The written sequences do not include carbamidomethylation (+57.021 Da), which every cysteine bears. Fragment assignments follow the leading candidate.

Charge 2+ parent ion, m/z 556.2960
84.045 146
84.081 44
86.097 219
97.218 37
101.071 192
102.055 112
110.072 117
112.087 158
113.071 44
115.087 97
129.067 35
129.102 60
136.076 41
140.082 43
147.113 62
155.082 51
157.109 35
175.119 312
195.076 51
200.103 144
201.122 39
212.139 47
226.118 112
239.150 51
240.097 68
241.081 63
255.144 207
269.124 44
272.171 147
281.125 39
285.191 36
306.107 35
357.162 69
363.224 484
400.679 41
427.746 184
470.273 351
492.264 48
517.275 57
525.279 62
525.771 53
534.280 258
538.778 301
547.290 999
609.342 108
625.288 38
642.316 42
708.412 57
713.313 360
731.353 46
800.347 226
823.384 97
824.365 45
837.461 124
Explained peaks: 84.045 [immonium E-H2O]; 101.071 [a1+]; 102.055 [immonium E]; 112.087 [immonium R-NH3]; 157.109 [y1-H2O+]; 175.119 [y1+]; 240.097 [b2-H2O+]; 241.081 [b2-NH3+]; 255.144 [y2-NH3+]; 272.171 [y2+]; 363.224 [y6++]; 427.746 [y7++]; 470.273 [y4+]; 492.264 [y8++]; 547.290 [prec-H2O++]; 609.342 [y5-NH3+]; 625.288 [b5-NH3+]; 642.316 [b5+]; 708.412 [y6-NH3+]; 823.384 [b7-NH3+]; 837.461 [y7-NH3+]
Best match: QEEVRPTPR (confidence 99%)
Mods: none
Theoretical neutral mass: 1110.5782 Da
Bond coverage: 6 of 8
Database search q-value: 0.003
Source protein: DUF2760 domain-containing protein (MXAN_5321, Q1D1K2)
Position in protein: 62-70
Species: Myxococcus xanthus
Measured neutral mass: 1110.577 Da
Order not shown by the fragments: V4-R5, P6-T7

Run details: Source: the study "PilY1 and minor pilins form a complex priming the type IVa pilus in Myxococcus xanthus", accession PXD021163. Material from Myxococcus xanthus DK 1622 was analysed. Sample conditions: strain: DK1622 derivative. Proteolytic enzyme: trypsin. The instrument in this experiment was Q Exactive.